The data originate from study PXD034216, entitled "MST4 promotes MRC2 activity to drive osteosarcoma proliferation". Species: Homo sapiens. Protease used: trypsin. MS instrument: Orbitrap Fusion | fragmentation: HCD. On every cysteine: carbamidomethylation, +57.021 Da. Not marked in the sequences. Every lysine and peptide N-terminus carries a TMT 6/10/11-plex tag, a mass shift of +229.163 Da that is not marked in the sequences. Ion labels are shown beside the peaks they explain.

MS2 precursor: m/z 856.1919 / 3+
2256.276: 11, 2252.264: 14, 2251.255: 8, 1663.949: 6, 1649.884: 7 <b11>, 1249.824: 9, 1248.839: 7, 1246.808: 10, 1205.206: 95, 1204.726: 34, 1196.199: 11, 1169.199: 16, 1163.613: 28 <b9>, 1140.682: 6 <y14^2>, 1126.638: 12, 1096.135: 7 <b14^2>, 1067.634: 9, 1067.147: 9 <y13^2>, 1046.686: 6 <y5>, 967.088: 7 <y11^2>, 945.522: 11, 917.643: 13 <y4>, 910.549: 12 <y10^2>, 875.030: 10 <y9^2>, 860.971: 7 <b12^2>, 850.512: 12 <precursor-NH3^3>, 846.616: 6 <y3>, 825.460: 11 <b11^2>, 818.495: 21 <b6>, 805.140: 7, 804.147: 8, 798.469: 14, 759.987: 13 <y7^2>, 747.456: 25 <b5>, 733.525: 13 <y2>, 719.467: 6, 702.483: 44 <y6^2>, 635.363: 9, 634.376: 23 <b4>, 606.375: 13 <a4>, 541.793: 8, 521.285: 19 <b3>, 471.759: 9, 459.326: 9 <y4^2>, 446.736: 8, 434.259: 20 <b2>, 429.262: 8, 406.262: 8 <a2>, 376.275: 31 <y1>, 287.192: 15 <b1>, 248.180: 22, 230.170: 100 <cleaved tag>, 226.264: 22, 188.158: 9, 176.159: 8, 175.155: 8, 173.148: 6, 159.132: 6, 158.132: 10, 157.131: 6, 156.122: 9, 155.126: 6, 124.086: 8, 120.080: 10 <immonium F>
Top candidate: GFSLLATEDKEALKK (prob. 99%)
Mass error: -0.6 ppm
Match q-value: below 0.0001
Measured neutral mass: 2565.554 Da
Residues the ladder does not order: T7-E8